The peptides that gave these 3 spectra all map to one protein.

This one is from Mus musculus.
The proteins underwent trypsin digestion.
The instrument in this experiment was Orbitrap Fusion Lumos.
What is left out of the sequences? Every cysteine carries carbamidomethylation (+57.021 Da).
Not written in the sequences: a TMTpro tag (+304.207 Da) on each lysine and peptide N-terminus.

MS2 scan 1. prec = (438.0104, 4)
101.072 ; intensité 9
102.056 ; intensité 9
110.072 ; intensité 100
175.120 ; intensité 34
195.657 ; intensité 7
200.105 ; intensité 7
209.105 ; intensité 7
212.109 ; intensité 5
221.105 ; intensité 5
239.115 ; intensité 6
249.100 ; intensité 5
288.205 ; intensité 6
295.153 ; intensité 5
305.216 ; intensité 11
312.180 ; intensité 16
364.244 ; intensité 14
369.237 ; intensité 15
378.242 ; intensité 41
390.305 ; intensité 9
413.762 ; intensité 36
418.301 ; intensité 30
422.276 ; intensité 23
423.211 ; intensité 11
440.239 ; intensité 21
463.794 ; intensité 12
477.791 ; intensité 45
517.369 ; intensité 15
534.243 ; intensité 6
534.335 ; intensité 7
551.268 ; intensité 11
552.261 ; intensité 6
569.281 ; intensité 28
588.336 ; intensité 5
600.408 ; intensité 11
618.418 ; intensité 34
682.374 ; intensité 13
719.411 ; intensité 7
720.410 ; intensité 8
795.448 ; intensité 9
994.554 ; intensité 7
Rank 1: IVTHAQLLEQHR
Posterior probability: 99%
Peak annotations:
101.072 ; intensité 9 = immonium Q
102.056 ; intensité 9 = immonium E
110.072 ; intensité 100 = immonium H
175.120 ; intensité 34 = y1+
195.657 ; intensité 7 = n/a
200.105 ; intensité 7 = int AQ
209.105 ; intensité 7 = int HA
212.109 ; intensité 5 = y3-NH3++
221.105 ; intensité 5 = int TH-H2O
239.115 ; intensité 6 = int TH
249.100 ; intensité 5 = n/a
288.205 ; intensité 6 = n/a
295.153 ; intensité 5 = y2-NH3+
305.216 ; intensité 11 = cleaved tag
312.180 ; intensité 16 = y2+
364.244 ; intensité 14 = n/a
369.237 ; intensité 15 = b4-H2O++
378.242 ; intensité 41 = b4++
390.305 ; intensité 9 = a1+
413.762 ; intensité 36 = b5++
418.301 ; intensité 30 = b1+
422.276 ; intensité 23 = n/a
423.211 ; intensité 11 = y3-NH3+
440.239 ; intensité 21 = y3+
463.794 ; intensité 12 = n/a
477.791 ; intensité 45 = b6++
517.369 ; intensité 15 = b2+
534.243 ; intensité 6 = n/a
534.335 ; intensité 7 = b7++
551.268 ; intensité 11 = y4-H2O+
552.261 ; intensité 6 = y4-NH3+
569.281 ; intensité 28 = y4+
588.336 ; intensité 5 = n/a
600.408 ; intensité 11 = b3-H2O+
618.418 ; intensité 34 = b3+
682.374 ; intensité 13 = y5+
719.411 ; intensité 7 = n/a
720.410 ; intensité 8 = n/a
795.448 ; intensité 9 = y6+
994.554 ; intensité 7 = y8+

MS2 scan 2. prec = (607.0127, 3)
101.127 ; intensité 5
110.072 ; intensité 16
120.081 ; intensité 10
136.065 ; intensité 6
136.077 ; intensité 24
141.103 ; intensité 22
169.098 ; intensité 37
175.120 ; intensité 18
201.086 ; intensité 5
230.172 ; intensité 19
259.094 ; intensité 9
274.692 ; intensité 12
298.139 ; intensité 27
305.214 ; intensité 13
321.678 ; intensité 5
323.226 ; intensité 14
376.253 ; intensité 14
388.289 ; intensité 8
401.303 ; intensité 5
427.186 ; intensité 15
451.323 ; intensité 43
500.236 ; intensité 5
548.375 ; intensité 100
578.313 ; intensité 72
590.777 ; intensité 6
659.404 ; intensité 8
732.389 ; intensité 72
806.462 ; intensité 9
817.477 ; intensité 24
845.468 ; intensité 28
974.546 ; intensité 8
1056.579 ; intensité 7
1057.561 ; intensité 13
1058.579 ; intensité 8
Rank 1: ASDPGLPAEEPK
Posterior probability: 99%
Peak annotations:
101.127 ; intensité 5 = n/a
110.072 ; intensité 16 = n/a
120.081 ; intensité 10 = n/a
136.065 ; intensité 6 = n/a
136.077 ; intensité 24 = n/a
141.103 ; intensité 22 = int PA-CO
169.098 ; intensité 37 = int PA
175.120 ; intensité 18 = n/a
201.086 ; intensité 5 = int AE
230.172 ; intensité 19 = n/a
259.094 ; intensité 9 = int EE
274.692 ; intensité 12 = y2++
298.139 ; intensité 27 = int PAE
305.214 ; intensité 13 = cleaved tag
321.678 ; intensité 5 = n/a
323.226 ; intensité 14 = n/a
376.253 ; intensité 14 = b1+
388.289 ; intensité 8 = n/a
401.303 ; intensité 5 = n/a
427.186 ; intensité 15 = int PAEE
451.323 ; intensité 43 = y1+
500.236 ; intensité 5 = n/a
548.375 ; intensité 100 = y2+
578.313 ; intensité 72 = b3+
590.777 ; intensité 6 = n/a
659.404 ; intensité 8 = y3-H2O+
732.389 ; intensité 72 = b5+
806.462 ; intensité 9 = y4+
817.477 ; intensité 24 = a6+
845.468 ; intensité 28 = b6+
974.546 ; intensité 8 = y6+
1056.579 ; intensité 7 = n/a
1057.561 ; intensité 13 = n/a
1058.579 ; intensité 8 = n/a

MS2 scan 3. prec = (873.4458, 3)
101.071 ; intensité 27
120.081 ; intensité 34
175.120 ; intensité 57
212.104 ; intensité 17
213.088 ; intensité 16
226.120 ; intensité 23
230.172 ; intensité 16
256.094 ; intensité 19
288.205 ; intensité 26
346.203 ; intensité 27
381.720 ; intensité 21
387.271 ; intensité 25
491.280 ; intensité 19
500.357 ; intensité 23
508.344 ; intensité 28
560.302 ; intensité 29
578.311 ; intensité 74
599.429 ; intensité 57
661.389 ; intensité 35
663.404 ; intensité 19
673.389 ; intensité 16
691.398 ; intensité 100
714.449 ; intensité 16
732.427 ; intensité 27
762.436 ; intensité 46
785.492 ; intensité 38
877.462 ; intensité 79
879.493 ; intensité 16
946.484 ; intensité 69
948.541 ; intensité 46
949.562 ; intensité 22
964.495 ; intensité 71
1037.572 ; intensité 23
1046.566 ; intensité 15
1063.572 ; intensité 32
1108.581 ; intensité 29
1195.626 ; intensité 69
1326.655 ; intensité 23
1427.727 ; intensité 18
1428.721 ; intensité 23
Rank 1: GESLADSVQTMSCYADVIVLR
Posterior probability: 99%
Peak annotations:
101.071 ; intensité 27 = immonium Q
120.081 ; intensité 34 = n/a
175.120 ; intensité 57 = y1+
212.104 ; intensité 17 = n/a
213.088 ; intensité 16 = n/a
226.120 ; intensité 23 = n/a
230.172 ; intensité 16 = n/a
256.094 ; intensité 19 = n/a
288.205 ; intensité 26 = y2+
346.203 ; intensité 27 = n/a
381.720 ; intensité 21 = n/a
387.271 ; intensité 25 = y3+
491.280 ; intensité 19 = b2+
500.357 ; intensité 23 = y4+
508.344 ; intensité 28 = n/a
560.302 ; intensité 29 = b3-H2O+
578.311 ; intensité 74 = b3+
599.429 ; intensité 57 = y5+
661.389 ; intensité 35 = n/a
663.404 ; intensité 19 = a4+
673.389 ; intensité 16 = b4-H2O+
691.398 ; intensité 100 = b4+
714.449 ; intensité 16 = y6+
732.427 ; intensité 27 = n/a
762.436 ; intensité 46 = b5+
785.492 ; intensité 38 = y7+
877.462 ; intensité 79 = b6+
879.493 ; intensité 16 = n/a
946.484 ; intensité 69 = b7-H2O+
948.541 ; intensité 46 = y8+
949.562 ; intensité 22 = n/a
964.495 ; intensité 71 = b7+
1037.572 ; intensité 23 = n/a
1046.566 ; intensité 15 = n/a
1063.572 ; intensité 32 = b8+
1108.581 ; intensité 29 = y9+
1195.626 ; intensité 69 = y10+
1326.655 ; intensité 23 = y11+
1427.727 ; intensité 18 = y12+
1428.721 ; intensité 23 = y12+ M+1

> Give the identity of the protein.
Multifunctional protein CAD (Cad, B2RQC6).